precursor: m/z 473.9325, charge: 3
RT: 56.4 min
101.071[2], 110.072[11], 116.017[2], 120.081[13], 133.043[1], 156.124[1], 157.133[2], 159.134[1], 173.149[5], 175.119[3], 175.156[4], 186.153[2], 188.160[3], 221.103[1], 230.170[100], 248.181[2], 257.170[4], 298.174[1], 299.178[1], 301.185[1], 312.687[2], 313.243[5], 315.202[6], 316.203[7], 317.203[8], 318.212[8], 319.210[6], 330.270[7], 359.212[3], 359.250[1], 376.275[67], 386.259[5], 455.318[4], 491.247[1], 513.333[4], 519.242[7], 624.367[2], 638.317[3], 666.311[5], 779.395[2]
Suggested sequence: (+229.16)-EC(+57.02)FLQHK(+229.16) (prob. 0.99)
Mods: a TMT 6/10/11-plex tag on the N-terminus, carbamidomethylation on C2 and a TMT 6/10/11-plex tag on K7 | Formula: C58[13C]8H104N14[15N]2O16S | Error: +0.8 ppm | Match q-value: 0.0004 | Measured neutral mass: 1418.776 Da | Stretches of unproven order: none
Fragment matches:
| m/z | ion |
|---|---|
| 101.071 | immonium Q |
| 110.072 | immonium H |
| 120.081 | immonium F |
| 133.043 | immonium C(cam) |
| 230.170 | whole tag |
| 257.170 | y2++ |
| 301.185 | y5+++ |
| 312.687 | y3-NH3++ |
| 359.212 | b1+ |
| 359.250 | y1-NH3+ |
| 376.275 | y1+ |
| 491.247 | a2+ |
| 513.333 | y2+ |
| 519.242 | b2+ |
| 624.367 | y3-NH3+ |
| 638.317 | a3+ |
| 666.311 | b3+ |
| 779.395 | b4+ |

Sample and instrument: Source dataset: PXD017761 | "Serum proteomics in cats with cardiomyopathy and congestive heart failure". Sample source (organism): Felis catus. enzyme=trypsin. The experiment used Q Exactive as its mass spectrometer.